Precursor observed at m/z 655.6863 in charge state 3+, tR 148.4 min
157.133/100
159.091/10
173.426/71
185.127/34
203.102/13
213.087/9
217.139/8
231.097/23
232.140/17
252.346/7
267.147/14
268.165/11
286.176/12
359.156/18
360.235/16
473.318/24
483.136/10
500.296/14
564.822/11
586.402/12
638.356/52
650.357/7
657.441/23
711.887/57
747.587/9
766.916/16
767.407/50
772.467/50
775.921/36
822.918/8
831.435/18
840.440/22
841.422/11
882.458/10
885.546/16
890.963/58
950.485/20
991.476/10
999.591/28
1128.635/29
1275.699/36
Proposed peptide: AITEQFFENIDALLKGR
How sure: confident, 99%
Intensity explained: 82% | Backbone bonds with an ion: 14 of 16 | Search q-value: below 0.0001 | Species: Enterocloster citroniae | Stretches of unproven order: A1-I2, G16-R17
Annotated peaks: a2 = 157.133, b2 = 185.127, internal TE-CO = 203.102, internal TE-H2O = 213.087, internal TE = 231.097, y2 = 232.140, b3-H2O = 268.165, b3 = 286.176, internal TEQ = 359.156, y3 = 360.235, y4 = 473.318, y9 2+ = 500.296, y10 2+ = 564.822, y5 = 586.402, y11 2+ = 638.356, y6 = 657.441, y12 2+ = 711.887, y13-H2O 2+ = 766.916, y13-NH3 2+ = 767.407, y7 = 772.467, y13 2+ = 775.921, y14-H2O 2+ = 831.435, y14 2+ = 840.440, y15-NH3 2+ = 882.458, y8 = 885.546, y15 2+ = 890.963, y9 = 999.591, y10 = 1128.635, y11 = 1275.699

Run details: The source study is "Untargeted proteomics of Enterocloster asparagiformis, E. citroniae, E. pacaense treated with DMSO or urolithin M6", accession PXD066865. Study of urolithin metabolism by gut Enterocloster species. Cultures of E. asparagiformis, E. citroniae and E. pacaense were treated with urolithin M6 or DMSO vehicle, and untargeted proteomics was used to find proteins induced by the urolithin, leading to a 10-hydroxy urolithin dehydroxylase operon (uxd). Conditions of this sample: material: cell lysate; treatment: vehicle (DMSO); time: 4 h. For digestion, trypsin was used. Spectra were acquired on Orbitrap Fusion.